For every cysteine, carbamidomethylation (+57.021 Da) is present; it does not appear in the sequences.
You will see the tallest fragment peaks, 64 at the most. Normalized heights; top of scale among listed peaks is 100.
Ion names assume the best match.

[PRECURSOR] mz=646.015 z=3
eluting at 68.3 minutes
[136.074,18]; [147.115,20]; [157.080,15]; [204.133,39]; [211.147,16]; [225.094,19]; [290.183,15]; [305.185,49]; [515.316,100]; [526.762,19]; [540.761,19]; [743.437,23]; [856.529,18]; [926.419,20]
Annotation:
147.115,y1+
204.133,y2+
305.185,y3+
515.316,y5+
743.437,y7+
856.529,y8+
540.761,b10++
926.419,b9-NH3+
211.147,internal PL
136.074,imm(Y)
Peptide call: VASHTLNYGHIIDPLTGK
P(correct): 0.90
Elemental formula: C87H138N24O26 | Theoretical neutral mass: 1935.0214 Da | Backbone bonds with an ion: 6 of 17 | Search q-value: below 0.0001 | Protein match: tRNA modification GTPase MnmE (mnmE, Q04KR8) | Organism: Streptococcus pneumoniae | Precursor neutral mass: 1935.023 Da | Order taken from the database: V1-H10, I12-D13, P14-L15

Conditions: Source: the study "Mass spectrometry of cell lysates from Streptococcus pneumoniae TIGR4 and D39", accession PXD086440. Species in the dataset: Streptococcus pneumoniae TIGR4 and Streptococcus pneumoniae D39. Experimental condition: strain: TIGR4; genotype: wild type; material: cell lysate; extract: size-exclusion fractions 4-5, >10 kDa, SDS-PAGE band. Proteins were proteolysed with trypsin. Instrument = Q Exactive HF.